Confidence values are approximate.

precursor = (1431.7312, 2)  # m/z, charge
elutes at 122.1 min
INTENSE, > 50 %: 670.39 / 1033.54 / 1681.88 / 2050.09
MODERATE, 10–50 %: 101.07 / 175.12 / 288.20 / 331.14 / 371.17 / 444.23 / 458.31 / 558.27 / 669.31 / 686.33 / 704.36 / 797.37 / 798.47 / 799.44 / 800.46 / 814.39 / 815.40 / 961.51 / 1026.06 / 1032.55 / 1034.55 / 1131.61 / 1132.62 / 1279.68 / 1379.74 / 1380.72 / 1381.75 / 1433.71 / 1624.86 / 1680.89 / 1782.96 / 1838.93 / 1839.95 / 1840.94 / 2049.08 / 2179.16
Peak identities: {"175.12": "y1 +R", "288.20": "y2 +I", "458.31": "y4 +AV", "670.39": "y6 +PD", "961.51": "y8 +YQ", "1032.55": "y9 +A", "1131.61": "y10 +V", "1379.74": "y12 +TF", "1680.89": "y15 +GPF", "1838.93": "y17 +GT", "2049.08": "y19 +PL", "331.14": "b3 +MAQ", "444.23": "b4 +L", "558.27": "b5 +N", "686.33": "b6 +Q", "814.39": "b7 +Q", "669.31": "b6-NH3", "797.37": "b7-NH3", "371.17": "internal-NQQ", "101.07": "Imm-Q", "815.40": "b7 isotope"}
Call: MAQLNQQPLGTGPFTFVAYQPDAVIR [confident]
Modifications: none
Observed mass: 2861.448 Da

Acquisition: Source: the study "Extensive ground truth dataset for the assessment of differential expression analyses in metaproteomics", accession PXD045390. The protease used was trypsin. Run on Orbitrap Exploris 480, fragmented with HCD.